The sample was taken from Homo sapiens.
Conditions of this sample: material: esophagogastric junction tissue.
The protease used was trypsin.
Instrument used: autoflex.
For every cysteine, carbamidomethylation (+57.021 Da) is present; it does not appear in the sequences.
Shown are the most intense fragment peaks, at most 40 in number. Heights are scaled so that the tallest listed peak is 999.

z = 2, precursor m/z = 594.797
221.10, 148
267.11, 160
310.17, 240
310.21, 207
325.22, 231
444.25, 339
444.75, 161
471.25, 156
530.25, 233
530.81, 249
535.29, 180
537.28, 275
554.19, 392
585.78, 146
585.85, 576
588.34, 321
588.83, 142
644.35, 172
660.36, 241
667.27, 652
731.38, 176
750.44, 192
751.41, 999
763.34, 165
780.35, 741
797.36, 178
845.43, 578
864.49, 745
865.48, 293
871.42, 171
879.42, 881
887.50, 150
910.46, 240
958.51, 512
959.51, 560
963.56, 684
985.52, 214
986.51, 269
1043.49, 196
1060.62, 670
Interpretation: DGEHDLIVYK, 0.99
Modifications: none
Calculated mass: 1187.5823 Da
Matched intensity: 29%
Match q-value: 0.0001
Protein's organism: Homo sapiens
Order not shown by the fragments: G2-E3, Y9-K10
Annotated peaks: y2 = 310.17, y7 2+ = 444.25, y9 2+ = 537.28, b5 = 554.19, precursor-H2O 2+ = 585.78, b6 = 667.27, y6 = 750.44, b7 = 780.35, b8 = 879.42, y7 = 887.50